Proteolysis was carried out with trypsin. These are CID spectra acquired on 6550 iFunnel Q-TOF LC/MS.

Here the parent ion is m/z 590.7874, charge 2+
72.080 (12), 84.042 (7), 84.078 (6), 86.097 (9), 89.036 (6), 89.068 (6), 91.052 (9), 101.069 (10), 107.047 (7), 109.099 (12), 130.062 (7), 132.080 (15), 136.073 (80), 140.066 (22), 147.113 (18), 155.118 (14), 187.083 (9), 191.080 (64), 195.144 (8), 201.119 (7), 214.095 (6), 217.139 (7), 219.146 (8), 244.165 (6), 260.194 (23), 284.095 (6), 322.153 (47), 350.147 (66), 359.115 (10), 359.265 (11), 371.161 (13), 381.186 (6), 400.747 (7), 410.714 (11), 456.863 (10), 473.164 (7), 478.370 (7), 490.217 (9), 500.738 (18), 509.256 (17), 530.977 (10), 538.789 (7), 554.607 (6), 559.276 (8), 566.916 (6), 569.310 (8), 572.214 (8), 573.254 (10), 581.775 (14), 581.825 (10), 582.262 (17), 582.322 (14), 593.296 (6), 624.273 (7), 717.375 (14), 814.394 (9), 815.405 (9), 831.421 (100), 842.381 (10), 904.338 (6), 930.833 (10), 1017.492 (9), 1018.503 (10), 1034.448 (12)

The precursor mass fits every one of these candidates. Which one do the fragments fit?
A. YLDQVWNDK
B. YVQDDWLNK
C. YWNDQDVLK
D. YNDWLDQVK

Which one? C, YWNDQDVLK.

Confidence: 0.99
Peak assignments:
147.113,y1
260.194,y2
359.265,y3
717.375,y6
831.421,y7
1017.492,y8
509.256,y8^2
350.147,b2
1034.448,b8
814.394,y7-17
500.738,y8-17^2
904.338,b7-17
322.153,a2
581.775,precursor-18^2
582.262,precursor-17^2
473.164,internal NDQD
72.080,Imm-V
86.097,Imm-L/I
136.073,Imm-Y
1018.503,y8 iso1